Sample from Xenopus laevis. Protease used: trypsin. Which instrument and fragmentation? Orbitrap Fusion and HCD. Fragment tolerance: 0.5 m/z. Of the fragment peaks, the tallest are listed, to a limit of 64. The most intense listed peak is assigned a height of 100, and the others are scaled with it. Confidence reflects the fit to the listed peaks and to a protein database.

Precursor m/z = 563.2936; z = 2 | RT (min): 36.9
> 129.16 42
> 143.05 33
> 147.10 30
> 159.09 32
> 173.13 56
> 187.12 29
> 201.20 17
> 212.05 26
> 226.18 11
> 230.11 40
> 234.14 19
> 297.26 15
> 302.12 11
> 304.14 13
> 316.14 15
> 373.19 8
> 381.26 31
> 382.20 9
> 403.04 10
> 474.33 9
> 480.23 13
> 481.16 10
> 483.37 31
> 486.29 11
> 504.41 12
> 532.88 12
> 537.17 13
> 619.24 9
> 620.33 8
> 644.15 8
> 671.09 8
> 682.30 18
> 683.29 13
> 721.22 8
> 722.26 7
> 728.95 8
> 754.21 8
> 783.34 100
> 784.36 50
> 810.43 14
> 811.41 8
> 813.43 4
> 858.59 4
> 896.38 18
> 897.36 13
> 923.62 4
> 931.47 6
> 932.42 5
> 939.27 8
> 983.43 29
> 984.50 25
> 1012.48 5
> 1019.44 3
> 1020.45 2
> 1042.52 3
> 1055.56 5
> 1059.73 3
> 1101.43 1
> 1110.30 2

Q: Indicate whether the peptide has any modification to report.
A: Modifications to report: none.

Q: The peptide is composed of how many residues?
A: A total of 11 residues.

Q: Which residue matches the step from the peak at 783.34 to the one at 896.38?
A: Delta = 113.04; match: leucine or isoleucine (L/I) (residue mass 113.08).

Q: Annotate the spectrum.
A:
y7 783.34
y7 M+1 784.36
y1-H2O 129.16
b3 230.11
b2 143.05
y3 381.26
y9-H2O++ 483.37
y1 147.10
y9 983.43
b3-H2O 212.05
y2 234.14
y6 682.30
y8 896.38
y8 M+1 897.36
y4 480.23
y3 M+1 382.20

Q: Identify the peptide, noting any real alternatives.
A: AASITSDVFSK
Estimated confidence: secure, 99%

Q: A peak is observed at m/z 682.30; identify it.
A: mz=682.30; ion=y6; description=the last 6 residues (SDVFSK), charge 1+

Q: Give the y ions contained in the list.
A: y1, y2, y3, y4, y6, y7, y8 and y9.

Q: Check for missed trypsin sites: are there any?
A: No site was missed.